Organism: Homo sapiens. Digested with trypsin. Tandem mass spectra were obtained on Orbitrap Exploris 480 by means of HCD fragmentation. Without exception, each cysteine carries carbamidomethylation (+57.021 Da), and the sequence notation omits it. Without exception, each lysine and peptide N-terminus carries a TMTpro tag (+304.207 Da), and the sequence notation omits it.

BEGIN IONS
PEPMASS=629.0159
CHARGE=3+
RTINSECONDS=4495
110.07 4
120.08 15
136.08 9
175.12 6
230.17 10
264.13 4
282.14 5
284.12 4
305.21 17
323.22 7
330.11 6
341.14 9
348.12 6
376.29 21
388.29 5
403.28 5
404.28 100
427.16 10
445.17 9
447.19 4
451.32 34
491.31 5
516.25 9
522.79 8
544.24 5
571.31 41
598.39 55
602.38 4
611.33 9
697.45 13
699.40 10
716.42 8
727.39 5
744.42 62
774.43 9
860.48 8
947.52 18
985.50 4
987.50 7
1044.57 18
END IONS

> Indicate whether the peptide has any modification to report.
Yes, it carries dioxidation on M8.

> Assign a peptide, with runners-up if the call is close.
VPENPPSM[Dioxidation]VFK, fairly high

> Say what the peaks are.
404.28 = b1 | 744.42 = b4 | 598.39 = y2 | 571.31 = y7++ | 451.32 = y1 | 376.29 = a1 | 947.52 = y5 | 1044.57 = y6 | 305.21 = cleaved tag | 120.08 = Imm-F | 697.45 = y3 | 341.14 = PEN internal | 445.17 = PPSM[Dioxidation] internal | 860.48 = y4 | 716.42 = a4 | 522.79 = y6++ | 348.12 = PSM[Dioxidation] internal | 330.11 = PSM[Dioxidation]-H2O internal | 544.24 = PPSM[Dioxidation]V internal | 282.14 = PPS internal | 727.39 = b4-NH3 | 602.38 = a3 | 447.19 = PSM[Dioxidation]V internal | 264.13 = PPS-H2O internal

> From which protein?
Transgelin (TAGLN, Q01995), residues 79 to 89.

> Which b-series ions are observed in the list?
b1 and b4.